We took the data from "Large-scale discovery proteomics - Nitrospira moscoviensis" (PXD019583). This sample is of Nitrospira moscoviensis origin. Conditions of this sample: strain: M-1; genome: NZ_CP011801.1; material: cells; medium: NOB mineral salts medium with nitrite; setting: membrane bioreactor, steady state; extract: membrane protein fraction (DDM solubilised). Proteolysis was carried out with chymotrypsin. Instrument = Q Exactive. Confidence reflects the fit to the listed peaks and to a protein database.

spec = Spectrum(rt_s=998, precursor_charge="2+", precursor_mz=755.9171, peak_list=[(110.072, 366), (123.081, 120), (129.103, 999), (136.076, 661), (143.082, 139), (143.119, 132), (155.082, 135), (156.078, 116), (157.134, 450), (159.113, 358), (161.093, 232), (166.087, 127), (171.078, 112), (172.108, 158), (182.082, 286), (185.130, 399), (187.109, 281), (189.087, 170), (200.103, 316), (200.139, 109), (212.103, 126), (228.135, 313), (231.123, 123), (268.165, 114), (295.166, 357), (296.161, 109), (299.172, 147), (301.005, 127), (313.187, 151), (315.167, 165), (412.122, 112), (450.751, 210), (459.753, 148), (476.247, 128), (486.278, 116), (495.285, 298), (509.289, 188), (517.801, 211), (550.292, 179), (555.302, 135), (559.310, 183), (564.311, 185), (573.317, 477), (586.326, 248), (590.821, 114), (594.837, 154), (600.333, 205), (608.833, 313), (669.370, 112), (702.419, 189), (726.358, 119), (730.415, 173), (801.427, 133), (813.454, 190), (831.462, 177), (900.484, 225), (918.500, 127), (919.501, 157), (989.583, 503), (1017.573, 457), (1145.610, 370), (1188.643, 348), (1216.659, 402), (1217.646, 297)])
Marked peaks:
- y1, 182.082
- y2, 295.166
- b2, 189.087
- b7, 730.415
- b8, 831.462
- b9, 918.500
- b9(2+), 459.753
- b10, 1017.573
- b10(2+), 509.289
- b11, 1145.610
- b11(2+), 573.317
- b12, 1216.659
- b12(2+), 608.833
- y4-H2O, 476.247
- b2-H2O, 171.078
- b3-H2O, 299.172
- b8-H2O, 813.454
- b9-H2O, 900.484
- b9-H2O(2+), 450.751
- b11-H2O(2+), 564.311
- b12-NH3(2+), 600.333
- a2, 161.093
- internal QAI, 313.187
- internal SVQ, 315.167
- imm(Y), 136.076
Candidate peptides: {"STKRGSITSVQAIY": "confident"}
Chemical formula: C65H111N19O22
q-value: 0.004
Protein: ATP synthase subunit beta (atpD, A0A0K2G7Z8)
Location: 301-314
Species: Nitrospira moscoviensis
Peptide ends: one end was not made by the enzyme